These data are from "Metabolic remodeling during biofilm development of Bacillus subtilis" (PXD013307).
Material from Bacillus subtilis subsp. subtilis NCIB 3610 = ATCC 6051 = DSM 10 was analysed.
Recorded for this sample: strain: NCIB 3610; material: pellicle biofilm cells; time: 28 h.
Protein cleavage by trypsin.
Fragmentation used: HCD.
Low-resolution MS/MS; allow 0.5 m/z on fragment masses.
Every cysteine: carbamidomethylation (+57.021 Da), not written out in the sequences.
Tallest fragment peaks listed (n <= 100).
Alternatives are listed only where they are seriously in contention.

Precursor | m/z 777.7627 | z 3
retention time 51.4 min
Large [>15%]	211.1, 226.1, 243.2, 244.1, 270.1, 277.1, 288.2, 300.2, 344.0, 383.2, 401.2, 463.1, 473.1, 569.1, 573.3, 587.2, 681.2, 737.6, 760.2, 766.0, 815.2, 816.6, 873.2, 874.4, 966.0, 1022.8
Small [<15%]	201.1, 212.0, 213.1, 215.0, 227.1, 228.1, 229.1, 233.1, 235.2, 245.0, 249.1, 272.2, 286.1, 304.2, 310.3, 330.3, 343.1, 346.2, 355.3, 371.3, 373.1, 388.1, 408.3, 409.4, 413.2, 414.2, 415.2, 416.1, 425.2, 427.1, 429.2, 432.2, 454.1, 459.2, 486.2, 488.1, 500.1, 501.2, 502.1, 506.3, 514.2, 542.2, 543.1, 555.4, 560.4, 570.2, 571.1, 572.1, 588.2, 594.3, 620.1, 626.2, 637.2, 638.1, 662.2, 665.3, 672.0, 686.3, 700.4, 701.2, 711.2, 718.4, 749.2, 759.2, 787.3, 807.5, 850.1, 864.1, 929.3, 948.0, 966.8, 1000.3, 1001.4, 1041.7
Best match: no reliable match